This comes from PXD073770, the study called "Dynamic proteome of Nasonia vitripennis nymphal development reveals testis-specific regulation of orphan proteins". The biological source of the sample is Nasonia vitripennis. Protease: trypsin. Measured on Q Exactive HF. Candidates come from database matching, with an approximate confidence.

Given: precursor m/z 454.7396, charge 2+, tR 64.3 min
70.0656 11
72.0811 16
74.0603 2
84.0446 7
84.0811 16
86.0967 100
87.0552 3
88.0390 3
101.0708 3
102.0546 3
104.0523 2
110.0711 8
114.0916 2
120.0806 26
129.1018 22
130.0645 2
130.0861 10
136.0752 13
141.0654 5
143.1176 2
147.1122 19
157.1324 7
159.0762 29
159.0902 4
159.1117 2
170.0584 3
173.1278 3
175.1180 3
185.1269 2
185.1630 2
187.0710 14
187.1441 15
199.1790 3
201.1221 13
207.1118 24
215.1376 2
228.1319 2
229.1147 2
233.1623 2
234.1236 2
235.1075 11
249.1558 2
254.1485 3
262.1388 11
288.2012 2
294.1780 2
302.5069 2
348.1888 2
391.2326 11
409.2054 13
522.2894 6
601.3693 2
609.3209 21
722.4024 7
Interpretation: DAISLFDK, 0.99
Chemical formula: C41H65N9O14 | Precursor mass error: -0.5 ppm | Explained intensity: 64% | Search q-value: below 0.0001 | Source protein: Mitochondrial import receptor subunit TOM70 (100121167, A0A7M7G5D9) | Protein positions: 525-532 | Organism: Nasonia vitripennis | Neutral mass: 907.465 Da | Residues the ladder does not order: D1-A2
Annotated peaks:
147.1122 → y1 +K
262.1388 → y2 +D
409.2054 → y3 +F
522.2894 → y4 +L
609.3209 → y5 +S
722.4024 → y6 +I
187.0710 → b2 +DA
129.1018 → y1-H2O
130.0861 → y1-NH3
88.0390 → a1
159.0762 → a2
157.1324 → internal AI-CO
173.1278 → internal IS-CO
185.1269 → internal AI
201.1221 → internal IS
348.1888 → internal SLF
84.0811 → Imm-K-NH3
86.0967 → Imm-L/I
120.0806 → Imm-F